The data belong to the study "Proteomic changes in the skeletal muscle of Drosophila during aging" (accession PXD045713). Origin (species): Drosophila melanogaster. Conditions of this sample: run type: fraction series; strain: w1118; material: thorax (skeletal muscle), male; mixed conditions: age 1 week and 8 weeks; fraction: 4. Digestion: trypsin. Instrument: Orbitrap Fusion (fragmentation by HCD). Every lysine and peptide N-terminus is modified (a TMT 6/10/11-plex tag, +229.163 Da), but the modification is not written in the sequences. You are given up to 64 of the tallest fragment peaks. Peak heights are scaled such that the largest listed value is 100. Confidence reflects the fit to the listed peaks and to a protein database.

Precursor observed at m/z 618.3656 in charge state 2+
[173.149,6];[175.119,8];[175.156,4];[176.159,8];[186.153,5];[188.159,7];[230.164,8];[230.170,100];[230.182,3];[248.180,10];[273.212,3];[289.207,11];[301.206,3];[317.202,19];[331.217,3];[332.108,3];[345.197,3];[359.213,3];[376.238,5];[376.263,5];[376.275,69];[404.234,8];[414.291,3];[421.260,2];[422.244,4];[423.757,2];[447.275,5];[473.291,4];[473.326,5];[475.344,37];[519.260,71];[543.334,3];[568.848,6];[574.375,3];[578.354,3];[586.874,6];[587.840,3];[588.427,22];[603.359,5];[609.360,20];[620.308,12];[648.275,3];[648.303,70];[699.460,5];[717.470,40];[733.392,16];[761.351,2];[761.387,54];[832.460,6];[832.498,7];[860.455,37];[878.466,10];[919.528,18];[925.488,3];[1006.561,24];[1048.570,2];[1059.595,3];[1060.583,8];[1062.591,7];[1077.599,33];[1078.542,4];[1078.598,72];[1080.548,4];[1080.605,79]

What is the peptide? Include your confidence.
SSDEIVK - 99%

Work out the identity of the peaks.
230.170: intact tag, 289.207: a1, 317.202: b1, 332.108: internal-SDE, 376.238: a2, 376.275: y1, 404.234: b2, 475.344: y2, 519.260: b3, 588.427: y3, 609.360: prec-H2O++, 620.308: a4, 648.303: b4, 699.460: y4-H2O, 717.470: y4, 733.392: a5, 761.387: b5, 832.460: a6, 832.498: y5, 860.455: b6, 919.528: y6